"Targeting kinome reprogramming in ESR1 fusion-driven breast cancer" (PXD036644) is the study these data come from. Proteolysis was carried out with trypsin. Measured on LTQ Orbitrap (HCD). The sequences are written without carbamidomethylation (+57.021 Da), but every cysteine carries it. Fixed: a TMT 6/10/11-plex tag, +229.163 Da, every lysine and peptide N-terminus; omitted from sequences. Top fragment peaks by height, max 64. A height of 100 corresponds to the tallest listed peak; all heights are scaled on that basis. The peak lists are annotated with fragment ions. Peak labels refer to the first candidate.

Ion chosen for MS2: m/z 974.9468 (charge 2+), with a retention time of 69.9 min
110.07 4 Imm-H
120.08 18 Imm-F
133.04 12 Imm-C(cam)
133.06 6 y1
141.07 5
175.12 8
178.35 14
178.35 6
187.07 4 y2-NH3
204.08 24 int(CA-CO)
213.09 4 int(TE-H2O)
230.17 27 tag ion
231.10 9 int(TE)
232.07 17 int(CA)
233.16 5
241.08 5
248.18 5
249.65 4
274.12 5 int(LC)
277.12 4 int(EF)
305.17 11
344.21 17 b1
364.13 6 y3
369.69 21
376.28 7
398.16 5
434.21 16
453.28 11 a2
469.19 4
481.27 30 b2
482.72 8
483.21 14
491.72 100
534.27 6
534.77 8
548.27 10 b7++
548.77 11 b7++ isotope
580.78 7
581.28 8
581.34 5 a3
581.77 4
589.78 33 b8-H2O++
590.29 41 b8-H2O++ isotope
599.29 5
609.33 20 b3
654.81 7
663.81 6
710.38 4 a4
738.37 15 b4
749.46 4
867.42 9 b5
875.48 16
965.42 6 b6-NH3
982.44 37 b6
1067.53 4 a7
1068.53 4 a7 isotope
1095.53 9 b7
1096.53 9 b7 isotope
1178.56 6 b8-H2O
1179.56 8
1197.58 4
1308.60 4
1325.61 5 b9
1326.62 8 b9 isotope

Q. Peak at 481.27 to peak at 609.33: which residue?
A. The distance between the peaks is 128.06, which fits the residue mass of glutamine (Q), 128.06.

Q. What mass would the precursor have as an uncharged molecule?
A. Neutral mass: 1947.879 Da; formula: (m/z − 1.00728) × 2.

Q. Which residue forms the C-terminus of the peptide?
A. Asparagine [N].

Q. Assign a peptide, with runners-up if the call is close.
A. NHQEEDLTEFLCAN
How sure: 99%
Alternatives: nothing close